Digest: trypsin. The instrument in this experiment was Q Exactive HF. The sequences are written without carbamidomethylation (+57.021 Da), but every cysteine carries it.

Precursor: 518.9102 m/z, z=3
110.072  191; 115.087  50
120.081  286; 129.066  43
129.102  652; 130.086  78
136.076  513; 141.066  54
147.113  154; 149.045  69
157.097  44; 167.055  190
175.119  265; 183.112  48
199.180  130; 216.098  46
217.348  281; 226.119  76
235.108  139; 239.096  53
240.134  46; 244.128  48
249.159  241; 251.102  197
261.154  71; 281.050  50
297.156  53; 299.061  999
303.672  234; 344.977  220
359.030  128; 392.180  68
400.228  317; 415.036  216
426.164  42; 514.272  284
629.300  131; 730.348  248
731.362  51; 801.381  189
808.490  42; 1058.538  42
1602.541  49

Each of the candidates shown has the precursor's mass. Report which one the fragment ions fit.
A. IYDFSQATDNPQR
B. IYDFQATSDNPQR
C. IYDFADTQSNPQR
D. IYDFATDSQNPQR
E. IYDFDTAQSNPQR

Option A: IYDFSQATDNPQR. Totals of matched b and y ions: 7 for A, 5 for B, 4 for C, 4 for D and 4 for E.

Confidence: 99%
Peak annotations: {"175.119": "y1", "400.228": "y3", "514.272": "y4", "629.300": "y5", "730.348": "y6", "801.381": "y7", "392.180": "b3", "249.159": "a2", "426.164": "YDF internal", "120.081": "imm F", "136.076": "imm Y"}